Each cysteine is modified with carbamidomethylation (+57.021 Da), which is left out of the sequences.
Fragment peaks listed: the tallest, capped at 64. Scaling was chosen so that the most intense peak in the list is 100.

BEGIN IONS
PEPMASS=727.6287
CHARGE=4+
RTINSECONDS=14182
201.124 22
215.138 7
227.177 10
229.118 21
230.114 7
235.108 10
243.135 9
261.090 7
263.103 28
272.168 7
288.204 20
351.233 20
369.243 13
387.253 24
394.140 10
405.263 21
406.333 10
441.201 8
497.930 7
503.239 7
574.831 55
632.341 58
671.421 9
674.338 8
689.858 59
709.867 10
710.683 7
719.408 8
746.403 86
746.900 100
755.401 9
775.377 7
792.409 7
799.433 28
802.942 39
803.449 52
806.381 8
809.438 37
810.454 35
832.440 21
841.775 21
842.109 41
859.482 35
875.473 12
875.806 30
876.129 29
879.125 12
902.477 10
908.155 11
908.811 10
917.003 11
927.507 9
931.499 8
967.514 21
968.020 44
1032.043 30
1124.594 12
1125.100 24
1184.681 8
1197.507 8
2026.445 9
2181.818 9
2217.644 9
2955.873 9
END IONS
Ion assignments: 574.831 (y10 2+); 632.341 (y11 2+ +D); 689.858 (y12 2+ +D); 746.403 (y13 2+ +L); 497.930 (y13 3+); 802.942 (y14 2+ +L); 859.482 (y15 2+ +L); 917.003 (y16 2+ +D); 967.514 (y17 2+ +T); 1032.043 (y18 2+ +E); 1124.594 (y20 2+ +GK); 841.775 (y23 3+ +GAF); 875.473 (y24 3+ +T); 709.867 (y26 4+ +DP); 243.135 (y4-NH3 2+); 832.440 (y7-NH3); 931.499 (y8-NH3); 230.114 (internal-TGA); 746.900 (y13 2+ isotope); 803.449 (y14 2+ isotope); 842.109 (y23 3+ isotope); 875.806 (y24 3+ isotope); 968.020 (y17 2+ isotope); 1125.100 (y20 2+ isotope)
Top hit: ADPTGAFGKETDLLLDDSLVSIFGNRR (90%)
Elemental formula: C127H203N35O43
Theoretical neutral mass: 2906.4774 Da
Share of listed intensity explained: 59%
Backbone bonds with an ion: 13 of 26
Source protein: Peroxiredoxin-5, mitochondrial (PRDX5, P30044)
Residues: 151-177
Species: Homo sapiens
Precursor neutral mass: 2906.486 Da

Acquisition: Species: Homo sapiens. The sample: material: colon mucosa biopsy (sigmoid); clinical group: ulcerative colitis (non-inflamed tissue); method: nanoLC C18, Q Exactive Plus, positive DDA, label-free. Frag. method: HCD.